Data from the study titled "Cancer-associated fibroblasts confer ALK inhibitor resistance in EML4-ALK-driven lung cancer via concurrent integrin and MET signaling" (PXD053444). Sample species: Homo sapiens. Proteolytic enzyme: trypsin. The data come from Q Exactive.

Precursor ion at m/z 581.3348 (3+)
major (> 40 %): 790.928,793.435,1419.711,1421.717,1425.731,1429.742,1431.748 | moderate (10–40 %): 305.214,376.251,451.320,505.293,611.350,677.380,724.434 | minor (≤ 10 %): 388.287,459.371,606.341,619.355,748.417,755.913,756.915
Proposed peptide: [TMTpro]-AETAANRIC[Carbamidomethyl]K[TMTpro] (prob. 99%)
Formula: C61[13C]14H130N18[15N]4O22S | Error: +1.4 ppm | Share of listed intensity explained: 22% | Cleavages seen: 8 of 9 | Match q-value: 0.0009 | Order not shown by the fragments: N6-R7
Ion assignments:
305.214,whole tag
376.251,b1
451.320,y1
505.293,b2
606.341,b3
611.350,y2
619.355,y8^2
677.380,b4
724.434,y3
748.417,b5